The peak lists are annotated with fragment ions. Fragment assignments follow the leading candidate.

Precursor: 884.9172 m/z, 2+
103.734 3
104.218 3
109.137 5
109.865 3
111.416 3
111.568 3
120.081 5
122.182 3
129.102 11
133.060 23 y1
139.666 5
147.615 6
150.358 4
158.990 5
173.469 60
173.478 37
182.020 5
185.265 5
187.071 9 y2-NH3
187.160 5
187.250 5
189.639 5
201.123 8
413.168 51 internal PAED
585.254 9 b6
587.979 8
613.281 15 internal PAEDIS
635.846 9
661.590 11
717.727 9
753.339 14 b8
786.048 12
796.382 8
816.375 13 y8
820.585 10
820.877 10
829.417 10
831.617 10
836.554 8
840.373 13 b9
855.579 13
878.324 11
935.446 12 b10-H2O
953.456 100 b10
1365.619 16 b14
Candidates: {"SPSSPEPASLPAEDISAN": "90%"}
Modified residues: none
Calculated monoisotopic mass: 1767.8163 Da
Share of listed intensity explained: 46%
Cleavages seen: 6 of 17
From protein: Sorting nexin-2 (SNX2, O60749)
Protein positions: 38-55
Observed mass: 1767.820 Da
Residues whose order the peaks leave open: S1-E6, P7-A8, P11-D14, I15-A17

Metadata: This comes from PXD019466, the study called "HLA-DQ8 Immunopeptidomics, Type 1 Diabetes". Sample source (organism): Homo sapiens. Experimental condition: material: B lymphoblastoid cells (EBV-transformed), HLA-DQ8 immunopurified peptides; extract: anti-HLA-DQ immunoaffinity, acid elution. A protease was not used on the sample before the peptides were measured. These spectra were measured on Orbitrap Fusion.